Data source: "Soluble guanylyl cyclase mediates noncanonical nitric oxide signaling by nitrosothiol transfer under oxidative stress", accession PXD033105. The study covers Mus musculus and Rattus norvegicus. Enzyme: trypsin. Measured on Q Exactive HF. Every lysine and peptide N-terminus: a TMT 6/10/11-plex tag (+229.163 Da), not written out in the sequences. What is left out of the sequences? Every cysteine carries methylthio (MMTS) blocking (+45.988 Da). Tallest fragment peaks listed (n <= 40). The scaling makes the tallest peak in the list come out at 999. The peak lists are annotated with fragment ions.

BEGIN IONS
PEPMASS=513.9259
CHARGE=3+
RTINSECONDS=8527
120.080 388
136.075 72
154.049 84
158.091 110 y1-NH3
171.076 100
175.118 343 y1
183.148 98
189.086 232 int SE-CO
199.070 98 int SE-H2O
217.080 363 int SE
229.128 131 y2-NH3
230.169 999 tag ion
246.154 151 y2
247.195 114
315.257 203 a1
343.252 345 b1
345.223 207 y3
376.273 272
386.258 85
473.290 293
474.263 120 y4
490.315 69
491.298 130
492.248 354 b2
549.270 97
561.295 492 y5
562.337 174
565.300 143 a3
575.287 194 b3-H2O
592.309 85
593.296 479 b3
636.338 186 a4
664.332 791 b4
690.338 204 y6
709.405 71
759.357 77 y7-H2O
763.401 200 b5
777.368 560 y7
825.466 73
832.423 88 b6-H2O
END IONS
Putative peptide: LCTAVSESEVAR
Confidence in the match: confident
PTMs: only the fixed ones
Chemical formula: C60[13C]4H111N16[15N]O22S2
Mass error: -5.0 ppm
Bonds covered: 11 of 11
Protein match: Mitochondrial-processing peptidase subunit beta (Pmpcb, Q03346)
Observed mass: 1538.756 Da